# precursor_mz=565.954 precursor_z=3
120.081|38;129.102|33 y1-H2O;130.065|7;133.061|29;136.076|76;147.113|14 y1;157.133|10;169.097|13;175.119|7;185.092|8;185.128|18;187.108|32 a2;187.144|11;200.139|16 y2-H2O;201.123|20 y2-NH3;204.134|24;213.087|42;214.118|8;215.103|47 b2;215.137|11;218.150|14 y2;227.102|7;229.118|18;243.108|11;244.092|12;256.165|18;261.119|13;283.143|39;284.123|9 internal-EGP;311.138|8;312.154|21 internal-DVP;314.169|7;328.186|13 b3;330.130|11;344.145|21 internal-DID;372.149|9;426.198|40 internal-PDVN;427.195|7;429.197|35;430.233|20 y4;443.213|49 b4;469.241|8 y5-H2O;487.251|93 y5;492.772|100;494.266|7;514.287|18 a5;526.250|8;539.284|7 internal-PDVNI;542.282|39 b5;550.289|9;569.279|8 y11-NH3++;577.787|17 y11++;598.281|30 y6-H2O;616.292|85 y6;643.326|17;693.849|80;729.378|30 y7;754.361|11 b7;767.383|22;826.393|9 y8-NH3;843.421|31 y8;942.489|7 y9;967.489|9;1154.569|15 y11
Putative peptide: VDIDVPDVNIEGPDAK
Est. probability: 60%
Alternatives: VDVDIPDVNIEGPDAK (20%); another sequence or form (20%)
Different peptides fit this precursor.
Precursor neutral mass: 1694.840 Da

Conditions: Organisms in this study: Homo sapiens and Mus musculus. The peptides result from digestion with trypsin. What were the spectra measured on? Q Exactive.